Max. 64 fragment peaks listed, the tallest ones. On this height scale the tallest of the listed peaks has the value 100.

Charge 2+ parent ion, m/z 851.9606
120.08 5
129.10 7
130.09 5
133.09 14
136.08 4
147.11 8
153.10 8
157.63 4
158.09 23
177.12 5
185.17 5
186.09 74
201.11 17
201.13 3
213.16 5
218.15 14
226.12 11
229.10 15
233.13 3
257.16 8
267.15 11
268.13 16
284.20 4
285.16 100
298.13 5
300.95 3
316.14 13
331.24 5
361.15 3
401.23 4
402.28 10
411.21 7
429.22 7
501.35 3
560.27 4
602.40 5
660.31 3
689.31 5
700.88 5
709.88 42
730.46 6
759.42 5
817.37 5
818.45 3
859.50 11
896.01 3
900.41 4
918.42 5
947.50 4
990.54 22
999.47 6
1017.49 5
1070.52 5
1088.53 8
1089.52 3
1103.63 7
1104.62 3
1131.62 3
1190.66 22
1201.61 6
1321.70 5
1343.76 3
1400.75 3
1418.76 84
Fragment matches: y1 = 147.11; y2 = 218.15; y3 = 331.24; y4 = 402.28; y5 = 501.35; y6 = 602.40; y7 = 730.46; y8 = 859.50; y9 = 990.54; y10 = 1103.63; y11 = 1190.66; y12 = 1321.70; y13 = 1418.76; y13^2 = 709.88; y14^2 = 759.42; b2 = 186.09; b3 = 285.16; y1-H2O = 129.10; y1-NH3 = 130.09; y2-NH3 = 201.13; y13-H2O = 1400.75; y13-H2O^2 = 700.88; b3-H2O = 267.15; b3-NH3 = 268.13; a2 = 158.09; a3 = 257.16; int PM-CO = 201.11; int PM = 229.10; int VAI = 284.20; int PMS-H2O = 298.13; int PMS = 316.14; int PMSI = 429.22; int PMSIM = 560.27; int PMSIME = 689.31
Proposed peptide: NAVPMSIMEQTVAIAK 99%
Elemental formula: C73H127N19O23S2 | Calculated monoisotopic mass: 1701.8794 Da | Explained intensity: 80% | Species: Brochothrix thermosphacta | Order not shown by the fragments: N1-A2

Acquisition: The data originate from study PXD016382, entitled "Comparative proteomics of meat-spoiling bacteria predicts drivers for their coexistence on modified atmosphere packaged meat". Sample conditions: material: bacterial cells; medium: meat simulation medium; time: exponential growth phase. Enzyme: trypsin. Instrument: Q Exactive HF-X, HCD.